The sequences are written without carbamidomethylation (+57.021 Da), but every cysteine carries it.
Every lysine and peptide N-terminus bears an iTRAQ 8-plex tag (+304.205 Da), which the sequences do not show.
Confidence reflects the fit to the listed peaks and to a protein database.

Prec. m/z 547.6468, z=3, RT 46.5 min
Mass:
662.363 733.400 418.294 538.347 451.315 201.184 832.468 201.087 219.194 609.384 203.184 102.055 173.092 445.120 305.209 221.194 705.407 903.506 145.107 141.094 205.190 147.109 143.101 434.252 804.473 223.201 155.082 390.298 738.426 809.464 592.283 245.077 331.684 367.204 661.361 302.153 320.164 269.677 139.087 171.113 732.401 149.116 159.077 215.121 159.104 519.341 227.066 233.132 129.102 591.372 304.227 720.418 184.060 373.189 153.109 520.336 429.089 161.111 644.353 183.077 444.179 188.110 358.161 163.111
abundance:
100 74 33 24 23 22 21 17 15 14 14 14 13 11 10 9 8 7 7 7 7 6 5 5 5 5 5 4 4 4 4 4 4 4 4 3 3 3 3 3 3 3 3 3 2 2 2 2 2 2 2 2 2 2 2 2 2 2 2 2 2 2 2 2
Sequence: LEDAVAEASK
Confidence in the match: firm
Alternatives: nothing close
Modifications: only the fixed ones
Formula: C57[13C]14H121N17[15N]2O24
Calculated monoisotopic mass: 1639.9242 Da
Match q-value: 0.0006
Protein match: Serine/threonine-protein kinase MRCK beta (Cdc42bpb, Q7TT49)
Precursor neutral mass: 1639.919 Da
Order not shown by the fragments: E2-D3
Matched peaks: y1 (451.315), y2 (538.347), y2++ (269.677), y3 (609.384), y4 (738.426), y5 (809.464), b1 (418.294), b3 (662.363), b4 (733.400), b5 (832.468), b6 (903.506), y2-H2O (520.336), y3-H2O (591.372), y4-H2O (720.418), b3-H2O (644.353), a1 (390.298), a2 (519.341), a4 (705.407), a5 (804.473), internal-AS (159.077), internal-AV (171.113), internal-AE-CO (173.092), internal-AE-H2O (183.077), internal-AE (201.087), internal-ED-H2O (227.066), internal-ED (245.077), imm. E (102.055), intact tag (305.209)

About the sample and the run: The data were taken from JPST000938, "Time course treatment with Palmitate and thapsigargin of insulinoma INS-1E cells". The biological material was derived from Rattus rattus. Conditions of this sample: material: INS-1E insulinoma cells; strain: INS-1E. Enzyme: trypsin. The spectra come from LTQ Orbitrap Velos, and fragmentation was by HCD.